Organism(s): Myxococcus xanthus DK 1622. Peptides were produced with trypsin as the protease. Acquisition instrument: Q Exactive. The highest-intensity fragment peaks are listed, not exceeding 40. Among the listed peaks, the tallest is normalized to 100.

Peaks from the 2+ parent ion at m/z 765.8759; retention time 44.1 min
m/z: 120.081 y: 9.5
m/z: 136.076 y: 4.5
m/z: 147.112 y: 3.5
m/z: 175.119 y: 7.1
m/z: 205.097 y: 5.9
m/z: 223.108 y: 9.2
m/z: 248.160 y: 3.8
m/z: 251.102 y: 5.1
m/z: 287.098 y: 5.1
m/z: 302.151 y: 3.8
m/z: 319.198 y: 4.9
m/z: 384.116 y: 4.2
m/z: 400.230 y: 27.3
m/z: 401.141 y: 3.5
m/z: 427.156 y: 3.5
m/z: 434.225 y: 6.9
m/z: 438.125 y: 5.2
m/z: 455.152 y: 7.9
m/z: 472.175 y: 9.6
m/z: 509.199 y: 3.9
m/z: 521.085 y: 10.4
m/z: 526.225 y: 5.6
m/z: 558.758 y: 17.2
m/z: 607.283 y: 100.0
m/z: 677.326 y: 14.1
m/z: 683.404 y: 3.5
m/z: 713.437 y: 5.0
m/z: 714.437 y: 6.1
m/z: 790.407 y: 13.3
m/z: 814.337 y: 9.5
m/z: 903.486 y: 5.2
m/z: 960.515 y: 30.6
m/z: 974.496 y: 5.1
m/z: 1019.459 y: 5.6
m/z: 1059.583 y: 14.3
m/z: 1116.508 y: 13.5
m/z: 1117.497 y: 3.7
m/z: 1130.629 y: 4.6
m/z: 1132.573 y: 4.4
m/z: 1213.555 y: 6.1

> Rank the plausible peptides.
DGNNAVGIIGWDATK 90%

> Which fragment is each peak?
960.52 → y9
1059.58 → y10
677.33 → y6
790.41 → y7
472.18 → b5
455.15 → b5-NH3
434.23 → y4
903.49 → y8
287.10 → b3
319.20 → y3
1130.63 → y11
384.12 → b4-NH3
248.16 → y2
147.11 → y1
401.14 → b4